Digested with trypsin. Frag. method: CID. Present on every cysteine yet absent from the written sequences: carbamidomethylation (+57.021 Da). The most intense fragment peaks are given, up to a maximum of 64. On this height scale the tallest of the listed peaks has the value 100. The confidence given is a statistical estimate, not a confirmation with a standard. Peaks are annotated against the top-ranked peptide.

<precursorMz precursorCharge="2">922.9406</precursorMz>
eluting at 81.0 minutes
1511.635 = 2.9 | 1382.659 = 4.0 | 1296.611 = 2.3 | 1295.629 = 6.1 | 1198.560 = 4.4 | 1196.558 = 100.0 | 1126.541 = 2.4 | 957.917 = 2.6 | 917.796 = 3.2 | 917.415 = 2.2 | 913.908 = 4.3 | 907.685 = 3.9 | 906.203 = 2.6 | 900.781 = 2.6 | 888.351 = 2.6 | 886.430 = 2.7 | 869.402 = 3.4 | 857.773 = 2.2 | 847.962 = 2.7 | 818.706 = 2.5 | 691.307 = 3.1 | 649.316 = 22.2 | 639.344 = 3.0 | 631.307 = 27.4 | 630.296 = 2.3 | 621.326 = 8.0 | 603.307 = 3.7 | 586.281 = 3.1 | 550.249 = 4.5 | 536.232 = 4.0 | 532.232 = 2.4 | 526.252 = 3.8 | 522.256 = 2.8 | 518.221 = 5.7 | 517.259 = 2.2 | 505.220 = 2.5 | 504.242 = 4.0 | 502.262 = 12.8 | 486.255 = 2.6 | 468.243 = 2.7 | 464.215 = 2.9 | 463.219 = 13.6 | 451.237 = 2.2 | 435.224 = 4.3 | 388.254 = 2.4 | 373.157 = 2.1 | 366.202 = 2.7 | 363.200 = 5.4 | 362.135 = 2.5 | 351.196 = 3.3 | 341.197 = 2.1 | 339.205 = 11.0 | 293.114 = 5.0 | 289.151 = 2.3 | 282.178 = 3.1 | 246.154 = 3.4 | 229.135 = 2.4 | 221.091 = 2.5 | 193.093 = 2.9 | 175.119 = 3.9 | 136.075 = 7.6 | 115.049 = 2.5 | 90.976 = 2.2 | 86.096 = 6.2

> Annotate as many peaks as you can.
175.12: y1, 363.20: y3, 639.34: y5, 869.40: y7, 1196.56: y10, 1295.63: y11, 1382.66: y12, 463.22: b4, 550.25: b5, 649.32: b6, 532.23: b5-H2O, 631.31: b6-H2O, 435.22: a4, 522.26: a5, 621.33: a6, 221.09: internal-GY, 293.11: internal-YE, 86.10: Imm-L/I, 136.08: Imm-Y

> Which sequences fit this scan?
LGYESVPMVDDLYSTR
Reliability: 99%